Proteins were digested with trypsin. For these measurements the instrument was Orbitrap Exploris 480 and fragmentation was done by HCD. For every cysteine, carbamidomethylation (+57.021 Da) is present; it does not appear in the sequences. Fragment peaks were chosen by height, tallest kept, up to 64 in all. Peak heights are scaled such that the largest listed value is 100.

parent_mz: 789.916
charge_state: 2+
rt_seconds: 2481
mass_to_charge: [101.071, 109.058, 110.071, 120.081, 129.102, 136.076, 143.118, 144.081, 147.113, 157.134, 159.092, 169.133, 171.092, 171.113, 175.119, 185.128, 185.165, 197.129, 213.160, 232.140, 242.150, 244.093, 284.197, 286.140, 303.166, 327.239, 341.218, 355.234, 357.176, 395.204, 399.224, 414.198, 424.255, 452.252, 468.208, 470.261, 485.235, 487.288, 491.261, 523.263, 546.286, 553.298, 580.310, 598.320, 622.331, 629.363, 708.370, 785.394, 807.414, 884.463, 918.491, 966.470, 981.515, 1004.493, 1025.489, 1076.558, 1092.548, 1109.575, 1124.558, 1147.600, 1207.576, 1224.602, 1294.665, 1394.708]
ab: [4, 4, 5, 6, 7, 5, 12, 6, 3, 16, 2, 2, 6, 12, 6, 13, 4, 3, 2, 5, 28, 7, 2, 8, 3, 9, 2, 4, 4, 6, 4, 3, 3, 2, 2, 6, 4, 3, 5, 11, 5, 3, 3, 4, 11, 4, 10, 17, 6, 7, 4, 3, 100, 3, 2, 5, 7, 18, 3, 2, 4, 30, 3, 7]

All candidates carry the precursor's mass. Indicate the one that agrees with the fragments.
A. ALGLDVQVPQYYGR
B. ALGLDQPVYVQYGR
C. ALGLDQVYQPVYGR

B (ALGLDQPVYVQYGR). Count of matched b and y ions: 10 for A, 17 for B and 13 for C.

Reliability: 0.99
Peaks accounted for: 175.119 (y1), 232.140 (y2), 395.204 (y3), 523.263 (y4), 622.331 (y5), 785.394 (y6), 884.463 (y7), 981.515 (y8), 491.261 (y8 2+), 1109.575 (y9), 1224.602 (y10), 1394.708 (y12), 185.128 (b2), 242.150 (b3), 355.234 (b4), 470.261 (b5), 598.320 (b6), 1092.548 (y9-NH3), 1207.576 (y10-NH3), 452.252 (b5-H2O), 580.310 (b6-H2O), 157.134 (a2), 327.239 (a4), 143.118 (int(LG-CO)), 169.133 (int(PV-CO)), 171.113 (int(LG)), 197.129 (int(PV)), 244.093 (int(DQ)), 284.197 (int(LGL)), 286.140 (int(GLD)), 357.176 (int(LDQ)), 399.224 (int(LGLD)), 414.198 (int(GLDQ)), 101.071 (imm Q), 136.076 (imm Y)